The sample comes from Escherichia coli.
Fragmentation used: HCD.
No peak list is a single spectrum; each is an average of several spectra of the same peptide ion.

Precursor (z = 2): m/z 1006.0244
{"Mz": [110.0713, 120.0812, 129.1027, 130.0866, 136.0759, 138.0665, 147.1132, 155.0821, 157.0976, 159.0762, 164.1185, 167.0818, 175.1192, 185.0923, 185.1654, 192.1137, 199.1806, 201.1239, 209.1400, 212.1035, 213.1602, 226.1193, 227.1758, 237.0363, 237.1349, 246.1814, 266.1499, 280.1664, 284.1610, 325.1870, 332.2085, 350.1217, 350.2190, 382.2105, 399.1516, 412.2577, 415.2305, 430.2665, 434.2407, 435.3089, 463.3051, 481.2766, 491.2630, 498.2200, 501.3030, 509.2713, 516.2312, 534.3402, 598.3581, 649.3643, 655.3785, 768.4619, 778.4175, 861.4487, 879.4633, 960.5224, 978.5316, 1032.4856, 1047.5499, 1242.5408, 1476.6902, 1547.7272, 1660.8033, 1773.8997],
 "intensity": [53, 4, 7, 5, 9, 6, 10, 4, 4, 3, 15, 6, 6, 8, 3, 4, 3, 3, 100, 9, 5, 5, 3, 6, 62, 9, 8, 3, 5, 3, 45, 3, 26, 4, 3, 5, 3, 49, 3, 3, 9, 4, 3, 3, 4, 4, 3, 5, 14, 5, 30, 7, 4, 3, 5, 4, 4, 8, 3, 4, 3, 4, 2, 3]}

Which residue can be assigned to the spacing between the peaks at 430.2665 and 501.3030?
It works out to 71.0365, which fits alanine (A) (residue mass 71.0371).

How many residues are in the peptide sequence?
It contains 18 residues.

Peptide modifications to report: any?
Yes, as follows: a hexose on C10.

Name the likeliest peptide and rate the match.
HVLLADETVC(+162.05)IGPAPSVK (prob. 0.99)

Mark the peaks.
110.0713 Imm-H
129.1027 y1-H2O
130.0866 y1-NH3
147.1132 y1
155.0821 int. GP
157.0976 int. PS-CO
167.0818 int. PS-H2O
185.0923 int. PS
185.1654 int. VL-CO
199.1806 int. LL-CO
201.1239 int. TV
209.1400 a2
213.1602 int. VL
226.1193 int. GPA
227.1758 int. LL
237.1349 b2
246.1814 y2
266.1499 int. PAP
284.1610 int. PSV
332.2085 b3-H2O
350.2190 b3
412.2577 y4-H2O
430.2665 y4
435.3089 a4
463.3051 b4
501.3030 y5
534.3402 b5
598.3581 y6
649.3643 b6
655.3785 y7
768.4619 y8
778.4175 b7
861.4487 b8-H2O
879.4633 b8
960.5224 b9-H2O
978.5316 b9